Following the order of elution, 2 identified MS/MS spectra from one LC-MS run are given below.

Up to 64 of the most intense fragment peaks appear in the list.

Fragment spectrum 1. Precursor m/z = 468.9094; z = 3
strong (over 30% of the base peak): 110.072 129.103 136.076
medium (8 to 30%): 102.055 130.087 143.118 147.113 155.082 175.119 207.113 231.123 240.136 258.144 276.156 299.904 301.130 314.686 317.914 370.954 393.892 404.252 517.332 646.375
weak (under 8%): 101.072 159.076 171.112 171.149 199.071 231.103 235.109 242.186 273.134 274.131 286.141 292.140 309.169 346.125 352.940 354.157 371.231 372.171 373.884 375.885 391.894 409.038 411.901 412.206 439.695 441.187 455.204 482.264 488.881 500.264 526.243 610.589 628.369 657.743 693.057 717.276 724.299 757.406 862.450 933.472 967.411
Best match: [Carbamyl]-KHYASEEIKEK
Confidence: 99%
Matched intensity: 60%; Species: Homo sapiens
Fragment assignments: 102.055 = imm E | 110.072 = imm H | 129.103 = y_1-H2O | 130.087 = y_1-NH3 | 136.076 = imm Y | 147.113 = y_1 | 258.144 = y_2-H2O | 276.156 = y_2 | 292.140 = b_2-NH3 | 309.169 = b_2 | 314.686 = y_5-H2O++ | 346.125 = internal SEE | 371.231 = internal EIK | 404.252 = y_3 | 455.204 = b_3-NH3 | 517.332 = y_4 | 526.243 = b_4-NH3 | 628.369 = y_5-H2O | 646.375 = y_5 | 757.406 = y_6-H2O | 862.450 = y_7 | 933.472 = y_8

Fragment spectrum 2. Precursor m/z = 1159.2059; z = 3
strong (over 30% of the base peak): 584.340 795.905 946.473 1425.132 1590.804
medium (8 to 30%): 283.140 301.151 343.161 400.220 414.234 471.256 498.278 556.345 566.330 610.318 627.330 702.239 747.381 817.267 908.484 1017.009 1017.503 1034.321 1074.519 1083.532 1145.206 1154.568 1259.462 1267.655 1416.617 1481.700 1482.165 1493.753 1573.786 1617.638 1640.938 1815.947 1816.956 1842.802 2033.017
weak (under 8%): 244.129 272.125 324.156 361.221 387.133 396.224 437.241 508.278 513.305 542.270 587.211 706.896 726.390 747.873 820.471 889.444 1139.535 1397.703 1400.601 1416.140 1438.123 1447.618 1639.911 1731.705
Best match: [Carbamyl]-AVGDKLPEC[Carbamidomethyl]EADDGC[Carbamidomethyl]PKPPEIAHGYVEHSVR
Confidence: 98%
Matched intensity: 67%; Species: Homo sapiens
Fragment assignments: 244.129 = internal DK | 272.125 = internal VGD | 301.151 = internal GDK | 324.156 = internal PPE | 361.221 = y_3 | 387.133 = internal PEC[Carbamidomethyl] | 400.220 = internal VGDK | 414.234 = internal GDKL | 437.241 = internal PPEI | 498.278 = y_4 | 508.278 = internal PPEIA | 542.270 = y_9++ | 587.211 = internal PEC[Carbamidomethyl]EA | 610.318 = b_6-NH3 | 627.330 = y_5 | 702.239 = internal PEC[Carbamidomethyl]EAD | 726.390 = y_6 | 747.381 = y_13++ | 795.905 = y_14++ | 889.444 = y_7 | 908.484 = y_16++ | 946.473 = y_8 | 1017.009 = y_18++ | 1017.503 = y_18++ isotope | 1074.519 = y_19++ | 1083.532 = y_9 | 1154.568 = y_10 | 1267.655 = y_11 | 1416.140 = b_26-H2O++ | 1416.617 = b_26-NH3++ | 1425.132 = b_26++ | 1481.700 = y_26++ | 1493.753 = y_13 | 1573.786 = y_14-NH3 | 1590.804 = y_14 | 1815.947 = y_16 | 1816.956 = y_16 isotope | 2033.017 = y_18

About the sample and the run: The biological material was derived from Homo sapiens. Experimental condition: material: lung tissue; clinical group: lung squamous cell carcinoma tumor; method: label-free LC-MS/MS, Q Exactive, basic reversed-phase fractionation; fraction: bRPLC fraction 08. Peptides were produced with trypsin as the protease. MS/MS fragmentation: HCD.